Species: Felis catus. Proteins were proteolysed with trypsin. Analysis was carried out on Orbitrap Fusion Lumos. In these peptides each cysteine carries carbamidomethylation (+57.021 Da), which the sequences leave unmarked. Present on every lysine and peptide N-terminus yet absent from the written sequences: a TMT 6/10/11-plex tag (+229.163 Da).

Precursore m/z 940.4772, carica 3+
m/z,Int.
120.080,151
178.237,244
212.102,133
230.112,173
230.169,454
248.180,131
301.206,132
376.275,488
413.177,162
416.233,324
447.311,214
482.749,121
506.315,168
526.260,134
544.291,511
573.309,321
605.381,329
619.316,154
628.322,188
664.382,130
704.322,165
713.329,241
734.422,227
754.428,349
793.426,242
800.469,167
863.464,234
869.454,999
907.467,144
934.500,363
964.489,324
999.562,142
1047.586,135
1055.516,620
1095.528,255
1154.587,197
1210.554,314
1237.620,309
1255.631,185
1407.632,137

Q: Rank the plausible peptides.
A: YIGTEGGGMDQSISFLAEEGTAK (very strong, 99%)

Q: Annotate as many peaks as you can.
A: {"376.275": "y1", "447.311": "y2", "605.381": "y4", "734.422": "y5", "863.464": "y6", "934.500": "y7", "1047.586": "y8", "506.315": "b2", "664.382": "b4", "793.426": "b5", "907.467": "b7", "964.489": "b8", "1095.528": "b9", "1210.554": "b10", "1407.632": "b12-H2O", "212.102": "int GTA-H2O", "230.112": "int GTA", "120.080": "imm F", "230.169": "cleaved tag"}